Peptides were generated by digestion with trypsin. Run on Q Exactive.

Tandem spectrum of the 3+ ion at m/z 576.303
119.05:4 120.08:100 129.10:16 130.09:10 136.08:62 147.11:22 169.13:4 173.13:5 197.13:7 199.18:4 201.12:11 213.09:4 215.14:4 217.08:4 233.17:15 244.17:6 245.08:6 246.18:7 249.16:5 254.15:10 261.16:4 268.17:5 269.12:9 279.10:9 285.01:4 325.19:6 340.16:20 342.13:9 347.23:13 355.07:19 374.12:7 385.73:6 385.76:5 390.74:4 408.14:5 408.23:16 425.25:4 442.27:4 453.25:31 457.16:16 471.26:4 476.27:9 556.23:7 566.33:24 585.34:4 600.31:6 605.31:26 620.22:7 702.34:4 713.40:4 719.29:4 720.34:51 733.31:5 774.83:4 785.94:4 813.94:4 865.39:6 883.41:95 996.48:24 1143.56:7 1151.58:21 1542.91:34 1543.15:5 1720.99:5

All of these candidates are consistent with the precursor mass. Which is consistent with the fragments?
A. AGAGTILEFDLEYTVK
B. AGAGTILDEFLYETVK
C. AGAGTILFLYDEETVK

Chosen: C (AGAGTILFLYDEETVK). How many b and y ions match? 5 for A, 6 for B and 10 for C.

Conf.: 99%
Peaks accounted for: 147.11 [y1] | 246.18 [y2] | 347.23 [y3] | 476.27 [y4] | 605.31 [y5] | 720.34 [y6] | 883.41 [y7] | 996.48 [y8] | 1143.56 [y9] | 471.26 [b6] | 129.10 [y1-H2O] | 130.09 [y1-NH3] | 702.34 [y6-H2O] | 865.39 [y7-H2O] | 340.16 [b5-H2O] | 453.25 [b6-H2O] | 566.33 [b7-H2O] | 713.40 [b8-H2O] | 173.13 [internal-TV-CO] | 197.13 [internal-TI-H2O] | 201.12 [internal-TV] | 215.14 [internal-TI] | 217.08 [internal-DE-CO] | 233.17 [internal-LF-CO] | 245.08 [internal-DE] | 261.16 [internal-LF] | 279.10 [internal-YD] | 374.12 [internal-DEE] | 408.14 [internal-YDE] | 120.08 [imm. F] | 136.08 [imm. Y]